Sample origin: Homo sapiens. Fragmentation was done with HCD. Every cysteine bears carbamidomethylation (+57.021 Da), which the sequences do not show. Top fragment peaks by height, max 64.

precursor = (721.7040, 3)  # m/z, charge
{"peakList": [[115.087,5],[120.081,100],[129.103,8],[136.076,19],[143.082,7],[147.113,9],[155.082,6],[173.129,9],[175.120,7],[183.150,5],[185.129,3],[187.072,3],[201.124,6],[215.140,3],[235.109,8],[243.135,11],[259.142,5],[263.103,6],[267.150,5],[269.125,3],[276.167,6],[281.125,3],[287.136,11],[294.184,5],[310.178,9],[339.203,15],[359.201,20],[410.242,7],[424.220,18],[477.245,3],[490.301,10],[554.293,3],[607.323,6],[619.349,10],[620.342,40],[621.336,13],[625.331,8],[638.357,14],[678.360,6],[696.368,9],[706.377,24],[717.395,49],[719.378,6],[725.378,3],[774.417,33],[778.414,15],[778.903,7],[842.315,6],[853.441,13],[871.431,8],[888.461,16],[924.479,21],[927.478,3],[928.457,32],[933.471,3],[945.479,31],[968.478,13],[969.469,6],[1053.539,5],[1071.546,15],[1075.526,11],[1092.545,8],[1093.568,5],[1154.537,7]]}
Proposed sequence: QASPLQALDFFGNGPPVNYK [99%]
Modifications: none; Mass error: +4.9 ppm; Bonds covered: 13 of 19; Species: Homo sapiens; Order not fixed by the main ion series: Q1-S3, P4-Q6, L8-D9, P16-V17
Peak identities:
imm. F 120.081
y6+ 717.395
y5+ 620.342
y7+ 774.417
y9-NH3+ 928.457
y9+ 945.479
b9+ 924.479
y6++ 359.201
imm. Y 136.076
y3+ 424.220
y8+ 888.461
int(PLQ) 339.203
b10+ 1071.546
int(PLQALD) 638.357
y10-NH3+ 1075.526
b3+ 287.136
y1+ 147.113
y2+ 310.178
b7+ 696.368
y10+ 1092.545
b6+ 625.331
int(DF-CO) 235.109
y1-H2O+ 129.103
y8-NH3+ 871.431
int(PLQA) 410.242
int(DF) 263.103
b7-H2O+ 678.360
b6-H2O+ 607.323
int(GP) 155.082
b10-H2O+ 1053.539
a3+ 259.142
int(PPV) 294.184
int(AL) 185.129
b3-H2O+ 269.125